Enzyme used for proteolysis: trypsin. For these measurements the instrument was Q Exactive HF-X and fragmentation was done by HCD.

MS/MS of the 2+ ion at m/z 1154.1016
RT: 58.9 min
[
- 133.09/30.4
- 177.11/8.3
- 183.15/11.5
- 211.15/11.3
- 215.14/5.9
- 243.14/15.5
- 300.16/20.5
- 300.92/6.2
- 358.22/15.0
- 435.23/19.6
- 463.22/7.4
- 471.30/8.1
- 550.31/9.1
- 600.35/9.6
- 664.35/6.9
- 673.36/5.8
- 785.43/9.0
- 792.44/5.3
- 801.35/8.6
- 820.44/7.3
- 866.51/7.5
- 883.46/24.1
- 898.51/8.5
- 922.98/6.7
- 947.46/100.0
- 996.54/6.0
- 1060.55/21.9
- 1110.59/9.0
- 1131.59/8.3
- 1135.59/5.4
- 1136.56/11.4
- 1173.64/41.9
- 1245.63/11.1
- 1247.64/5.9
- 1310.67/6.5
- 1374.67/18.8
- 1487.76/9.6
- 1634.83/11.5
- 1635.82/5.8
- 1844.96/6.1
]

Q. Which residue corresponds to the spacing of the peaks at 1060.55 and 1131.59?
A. Here the gap is 71.04, a match for alanine (A) with its residue mass of 71.04.

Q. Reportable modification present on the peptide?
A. Yep: oxidation on M17.

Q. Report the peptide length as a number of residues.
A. 20 residues in total.

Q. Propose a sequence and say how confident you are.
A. IEGYPIFIENALPGEQM(ox)EIK (firm, 99%)

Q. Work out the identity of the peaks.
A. {"947.46": "y8", "883.46": "y8-CH4SO", "1060.55": "y9", "300.16": "b3", "435.23": "a4", "1374.67": "y12", "243.14": "b2", "358.22": "PIF internal", "183.15": "PI-CO internal", "1634.83": "y14", "211.15": "PI internal", "1245.63": "y11", "600.35": "y5-CH4SO", "1487.76": "y13", "1131.59": "y10", "471.30": "PIFI internal", "463.22": "b4", "820.44": "b7", "664.35": "y5", "922.98": "y16(2+)", "1310.67": "y12-CH4SO", "1844.96": "y16", "996.54": "y9-CH4SO", "1247.64": "b11", "215.14": "a2", "673.36": "b6", "792.44": "a7"}